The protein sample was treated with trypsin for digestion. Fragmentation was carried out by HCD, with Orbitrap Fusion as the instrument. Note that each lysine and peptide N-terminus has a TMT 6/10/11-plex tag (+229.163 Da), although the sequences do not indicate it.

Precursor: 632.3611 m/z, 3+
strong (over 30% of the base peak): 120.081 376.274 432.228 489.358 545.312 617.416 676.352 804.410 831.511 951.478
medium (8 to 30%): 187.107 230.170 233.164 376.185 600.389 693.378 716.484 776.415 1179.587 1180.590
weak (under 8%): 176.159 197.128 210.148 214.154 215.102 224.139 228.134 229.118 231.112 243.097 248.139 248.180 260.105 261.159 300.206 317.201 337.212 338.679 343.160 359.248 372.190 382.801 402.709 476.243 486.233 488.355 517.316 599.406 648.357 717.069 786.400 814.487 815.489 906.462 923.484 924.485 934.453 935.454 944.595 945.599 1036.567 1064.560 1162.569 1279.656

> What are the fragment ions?
376.274	y1 +K
489.358	y2 +L
617.416	y3 +Q
716.484	y4 +V
831.511	y5 +D
944.595	y6 +L
317.201	b1 +S
432.228	b2 +D
545.312	b3 +I
676.352	b4 +M
804.410	b5 +Q
951.478	b6 +F
1064.560	b7 +L
1179.587	b8 +D
359.248	y1-NH3
599.406	y3-H2O
600.389	y3-NH3
814.487	y5-NH3
786.400	b5-H2O
934.453	b6-NH3
1162.569	b8-NH3
517.316	a3
648.357	a4
776.415	a5
923.484	a6
1036.567	a7
187.107	internal-DV-CO
215.102	internal-DV
228.134	internal-VQ
229.118	internal-DI
233.164	internal-FL-CO
260.105	internal-MQ
261.159	internal-FL
343.160	internal-DVQ
376.185	internal-FLD
120.081	imm F
230.170	cleaved tag
924.485	a6 iso1
935.454	b6-NH3 iso1
945.599	y6 iso1
1180.590	b8 iso1

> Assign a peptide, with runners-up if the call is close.
SDIMQFLDVQLK, probability 99%

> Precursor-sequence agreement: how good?
The theoretical m/z is 632.3619, which gives an error of -1.3 ppm.

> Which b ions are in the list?
b1, b2, b3, b4, b5, b6, b7 and b8.